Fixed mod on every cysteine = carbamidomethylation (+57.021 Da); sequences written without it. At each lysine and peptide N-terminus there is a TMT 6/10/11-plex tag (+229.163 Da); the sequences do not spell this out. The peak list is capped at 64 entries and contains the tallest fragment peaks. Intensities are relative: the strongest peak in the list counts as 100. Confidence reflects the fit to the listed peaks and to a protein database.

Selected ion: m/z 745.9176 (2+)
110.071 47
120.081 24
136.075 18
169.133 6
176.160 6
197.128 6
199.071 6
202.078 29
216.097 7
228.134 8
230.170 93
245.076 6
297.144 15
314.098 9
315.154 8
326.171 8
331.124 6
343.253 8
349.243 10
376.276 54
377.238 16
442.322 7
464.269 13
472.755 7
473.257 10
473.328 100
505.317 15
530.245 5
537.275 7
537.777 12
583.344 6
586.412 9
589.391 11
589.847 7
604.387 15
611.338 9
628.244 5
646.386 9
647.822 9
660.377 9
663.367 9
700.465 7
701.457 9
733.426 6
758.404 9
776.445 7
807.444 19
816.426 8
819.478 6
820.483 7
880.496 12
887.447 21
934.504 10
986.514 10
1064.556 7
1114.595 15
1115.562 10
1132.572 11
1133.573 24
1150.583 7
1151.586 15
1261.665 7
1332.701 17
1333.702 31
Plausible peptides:
  FSFFEVEK (0.99)
Theoretical neutral mass: 1489.8223 Da
Mass error: -1.1 ppm
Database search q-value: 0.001
Observed mass: 1489.821 Da
Peak identities: F immonium at 120.081, whole tag at 230.170, a(1) at 349.243, y(1) at 376.276, b(1) at 377.238, b(2) at 464.269, y(2) at 505.317, a(3) at 583.344, y(3) at 604.387, b(3) at 611.338, y(4) at 733.426, b(4) at 758.404, y(5) at 880.496, b(5) at 887.447, b(6) at 986.514, y(7) at 1114.595, b(7) at 1115.562

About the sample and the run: The sample under study is from Chryseobacterium sp. P567. Sample details: strain: WX1; material: cells; time: 24 h; medium: doxycycline degradation medium. Digestion of the proteins employed trypsin. MS2 spectra: HCD, acquired on Orbitrap Exploris 480.